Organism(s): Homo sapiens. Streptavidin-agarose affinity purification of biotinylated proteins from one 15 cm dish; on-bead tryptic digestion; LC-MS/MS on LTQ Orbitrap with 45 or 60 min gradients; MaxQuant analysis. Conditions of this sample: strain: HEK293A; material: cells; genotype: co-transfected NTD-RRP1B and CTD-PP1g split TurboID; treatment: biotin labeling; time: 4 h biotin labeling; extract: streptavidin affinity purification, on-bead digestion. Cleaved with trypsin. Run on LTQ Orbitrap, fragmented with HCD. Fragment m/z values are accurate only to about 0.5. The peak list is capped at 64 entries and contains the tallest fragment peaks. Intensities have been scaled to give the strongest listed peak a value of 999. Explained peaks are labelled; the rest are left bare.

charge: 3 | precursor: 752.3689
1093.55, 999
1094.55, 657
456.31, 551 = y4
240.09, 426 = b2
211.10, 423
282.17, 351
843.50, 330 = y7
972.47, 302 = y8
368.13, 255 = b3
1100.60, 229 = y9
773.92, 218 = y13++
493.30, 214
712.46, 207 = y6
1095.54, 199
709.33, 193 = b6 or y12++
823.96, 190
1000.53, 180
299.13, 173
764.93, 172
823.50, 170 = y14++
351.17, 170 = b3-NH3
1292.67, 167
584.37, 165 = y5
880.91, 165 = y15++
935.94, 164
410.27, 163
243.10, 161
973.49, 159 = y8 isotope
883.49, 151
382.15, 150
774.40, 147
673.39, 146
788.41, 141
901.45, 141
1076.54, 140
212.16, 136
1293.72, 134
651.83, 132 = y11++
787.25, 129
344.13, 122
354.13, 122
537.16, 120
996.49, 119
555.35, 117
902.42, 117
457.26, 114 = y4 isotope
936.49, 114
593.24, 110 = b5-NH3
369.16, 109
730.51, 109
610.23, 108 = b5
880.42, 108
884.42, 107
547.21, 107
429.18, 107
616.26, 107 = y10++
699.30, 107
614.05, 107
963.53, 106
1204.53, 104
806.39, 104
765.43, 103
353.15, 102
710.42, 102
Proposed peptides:
* (pyro)-QQQQNVEDAMKEMQKPLAR [0.99]
Chemical formula: C93H155N29O32S2
Theoretical neutral mass: 2254.0834 Da
Bond coverage: 13 of 18
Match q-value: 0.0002
Protein's organism: Homo sapiens
Precursor neutral mass: 2254.085 Da
Stretches of unproven order: Q1-Q2, E7-D8, P16-R19